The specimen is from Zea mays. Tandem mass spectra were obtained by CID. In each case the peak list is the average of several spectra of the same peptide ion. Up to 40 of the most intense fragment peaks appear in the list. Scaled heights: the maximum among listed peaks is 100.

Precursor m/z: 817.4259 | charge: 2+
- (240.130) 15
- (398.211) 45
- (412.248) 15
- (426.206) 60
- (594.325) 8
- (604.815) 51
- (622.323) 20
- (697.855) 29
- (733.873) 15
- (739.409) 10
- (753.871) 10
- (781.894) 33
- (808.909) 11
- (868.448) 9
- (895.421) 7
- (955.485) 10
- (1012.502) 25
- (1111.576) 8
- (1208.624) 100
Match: APAWPVGSEGNRPPAK
Confidence: confident, 99%
Mods: none | Monoisotopic mass: 1632.8372 Da | Bonds covered: 9 of 15
Peak assignments: 240.130 is b3, 398.211 is a4, 412.248 is y4, 426.206 is b4, 594.325 is a6, 604.815 is y12²⁺, 622.323 is b6, 697.855 is y13²⁺, 739.409 is y7, 781.894 is y15²⁺, 808.909 is prec-NH3²⁺, 868.448 is y8, 895.421 is b9, 955.485 is y9, 1012.502 is y10, 1111.576 is y11, 1208.624 is y12